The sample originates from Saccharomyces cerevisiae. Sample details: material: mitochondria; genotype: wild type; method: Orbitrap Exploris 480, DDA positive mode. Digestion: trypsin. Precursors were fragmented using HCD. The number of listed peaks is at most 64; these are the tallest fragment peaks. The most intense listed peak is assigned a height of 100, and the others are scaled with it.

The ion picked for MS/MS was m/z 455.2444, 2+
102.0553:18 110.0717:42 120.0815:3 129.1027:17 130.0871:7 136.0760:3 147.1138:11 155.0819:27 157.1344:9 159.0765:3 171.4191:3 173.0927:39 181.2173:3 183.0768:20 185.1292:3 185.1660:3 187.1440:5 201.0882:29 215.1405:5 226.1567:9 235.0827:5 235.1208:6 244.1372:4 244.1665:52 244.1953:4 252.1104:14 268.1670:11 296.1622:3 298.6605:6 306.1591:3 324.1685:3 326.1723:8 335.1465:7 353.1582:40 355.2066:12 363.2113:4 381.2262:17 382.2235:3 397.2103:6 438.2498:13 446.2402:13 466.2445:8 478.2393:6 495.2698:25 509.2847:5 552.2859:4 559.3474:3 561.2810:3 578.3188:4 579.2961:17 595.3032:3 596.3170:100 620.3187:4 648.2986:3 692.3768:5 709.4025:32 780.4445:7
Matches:
#1 EAITNHPK - 99%
PTMs: none
Bonds covered: 7 of 7
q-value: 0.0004
Protein match: Potassium-activated aldehyde dehydrogenase, mitochondrial (ALD4, P46367)
Location: 253-260
Organism: Saccharomyces cerevisiae
Measured neutral mass: 908.474 Da
Specificity: one end was not made by the enzyme
Residues the ladder does not order: none
Fragment assignments: 147.1138 y1, 244.1665 y2, 381.2262 y3, 495.2698 y4, 596.3170 y5, 298.6605 y5(2+), 709.4025 y6, 355.2066 y6(2+), 780.4445 y7, 201.0882 b2, 129.1027 y1-H2O, 130.0871 y1-NH3, 226.1567 y2-H2O, 478.2393 y4-NH3, 579.2961 y5-NH3, 692.3768 y6-NH3, 183.0768 b2-H2O, 296.1622 b3-H2O, 397.2103 b4-H2O, 102.0553 a1, 173.0927 a2, 446.2402 prec-H2O(2+), 157.1344 int. AI-CO, 185.1292 int. AI, 187.1440 int. IT-CO, 215.1405 int. IT, 235.1208 int. HP, 252.1104 int. NH, 335.1465 int. TNH-H2O, 353.1582 int. TNH, 466.2445 int. ITNH, 110.0717 H immonium